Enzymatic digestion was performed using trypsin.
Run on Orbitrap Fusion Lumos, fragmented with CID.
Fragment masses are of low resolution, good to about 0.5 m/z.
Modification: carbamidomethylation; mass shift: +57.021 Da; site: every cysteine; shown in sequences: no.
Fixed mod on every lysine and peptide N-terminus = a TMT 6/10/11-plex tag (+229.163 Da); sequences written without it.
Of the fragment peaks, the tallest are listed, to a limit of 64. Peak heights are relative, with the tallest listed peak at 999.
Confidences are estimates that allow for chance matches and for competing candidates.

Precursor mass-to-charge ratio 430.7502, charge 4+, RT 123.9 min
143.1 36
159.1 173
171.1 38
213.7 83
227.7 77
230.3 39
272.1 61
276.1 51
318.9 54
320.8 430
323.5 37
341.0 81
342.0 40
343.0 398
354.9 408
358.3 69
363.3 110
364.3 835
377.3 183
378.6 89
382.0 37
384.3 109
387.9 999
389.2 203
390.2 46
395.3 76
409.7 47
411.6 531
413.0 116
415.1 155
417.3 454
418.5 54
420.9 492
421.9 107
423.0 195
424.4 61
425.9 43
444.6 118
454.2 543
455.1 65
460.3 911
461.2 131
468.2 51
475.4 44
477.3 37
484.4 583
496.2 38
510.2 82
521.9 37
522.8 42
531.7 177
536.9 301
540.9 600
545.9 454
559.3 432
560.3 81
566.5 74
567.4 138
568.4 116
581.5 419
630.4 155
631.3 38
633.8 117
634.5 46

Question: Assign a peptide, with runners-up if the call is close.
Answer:
#1 SHWILSHAVALTR	0.99

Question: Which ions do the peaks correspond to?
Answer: 276.1 y2 +TR; 389.2 y3 +L; 460.3 y4 +A; 559.3 y5 +V; 630.4 y6 +A; 384.3 y7 2+ +H; 484.4 y9 2+ +LS; 540.9 y10 2+ +I; 633.8 y11 2+ +W; 423.0 y11 3+; 454.2 b2 +SH; 320.8 b3 2+ +W; 377.3 b4 2+ +I; 477.3 b6 2+ +LS; 545.9 b7 2+ +H; 364.3 b7 3+; 581.5 b8 2+ +A; 387.9 b8 3+; 420.9 b9 3+ +V; 531.7 y10-H2O 2+; 159.1 W immonium; 390.2 y3 isotope; 455.1 b2 isotope; 461.2 y4 isotope; 560.3 y5 isotope; 631.3 y6 isotope

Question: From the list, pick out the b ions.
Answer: b2, b3, b4, b6, b7, b8 and b9.

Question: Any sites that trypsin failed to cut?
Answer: No missed sites.

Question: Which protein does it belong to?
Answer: Argininosuccinate lyase (Asl, P20673), residues 170 to 182.